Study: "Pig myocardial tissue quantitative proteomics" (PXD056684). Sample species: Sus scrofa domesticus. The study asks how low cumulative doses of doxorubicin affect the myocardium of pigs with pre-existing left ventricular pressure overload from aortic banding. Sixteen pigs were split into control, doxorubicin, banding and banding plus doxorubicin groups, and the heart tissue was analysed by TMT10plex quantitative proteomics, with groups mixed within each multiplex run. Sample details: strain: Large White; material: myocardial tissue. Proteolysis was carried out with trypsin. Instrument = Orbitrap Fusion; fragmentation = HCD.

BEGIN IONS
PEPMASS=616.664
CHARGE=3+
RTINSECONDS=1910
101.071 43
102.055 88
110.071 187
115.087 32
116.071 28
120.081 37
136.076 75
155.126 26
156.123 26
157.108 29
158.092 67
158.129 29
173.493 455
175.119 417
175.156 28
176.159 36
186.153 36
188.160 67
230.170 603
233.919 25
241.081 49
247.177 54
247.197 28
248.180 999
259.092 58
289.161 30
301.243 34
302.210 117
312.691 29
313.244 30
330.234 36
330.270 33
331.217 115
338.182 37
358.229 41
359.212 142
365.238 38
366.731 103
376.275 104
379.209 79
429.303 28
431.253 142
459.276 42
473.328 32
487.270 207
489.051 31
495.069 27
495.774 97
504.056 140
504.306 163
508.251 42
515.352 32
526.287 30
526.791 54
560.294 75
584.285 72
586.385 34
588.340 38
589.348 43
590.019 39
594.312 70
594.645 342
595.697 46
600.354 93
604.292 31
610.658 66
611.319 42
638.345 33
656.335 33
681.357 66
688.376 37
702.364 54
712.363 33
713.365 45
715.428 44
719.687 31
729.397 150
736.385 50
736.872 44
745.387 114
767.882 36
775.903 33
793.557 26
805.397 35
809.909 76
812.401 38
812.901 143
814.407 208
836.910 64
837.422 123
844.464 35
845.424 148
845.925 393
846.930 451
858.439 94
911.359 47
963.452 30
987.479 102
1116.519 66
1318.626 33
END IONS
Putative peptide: [+229.1629]-EQLEEEEEAK[+229.1629]R
Certainty: 0.99
Modified residues: a TMT 6/10/11-plex tag on the N-terminus and a TMT 6/10/11-plex tag on K10
Theoretical neutral mass: 1846.9678 Da
Share of listed intensity explained: 35%
Cleavages seen: 9 of 10
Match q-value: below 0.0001
Neutral mass: 1846.970 Da
Residues whose order the peaks leave open: A9-K10
Ions assigned:
  101.07 immonium Q
  102.06 immonium E
  157.11 y1-H2O+
  158.09 y1-NH3+
  175.12 y1+
  230.17 cleaved tag
  302.21 y3++
  331.22 a1+
  359.21 b1+
  366.73 y4++
  431.25 y5++
  459.28 a2+
  487.27 b2+
  495.77 y6++
  515.35 y2-NH3+
  560.29 y7++
  586.39 y3-NH3+
  600.35 b3+
  610.66 p-H2O+++
  681.36 y9++
  712.36 b4-NH3+
  715.43 y4-NH3+
  729.40 b4+
  736.39 y10-H2O++
  736.87 y10-NH3++
  745.39 y10++
  844.46 y5-NH3+
  858.44 b5+
  987.48 b6+
  1116.52 b7+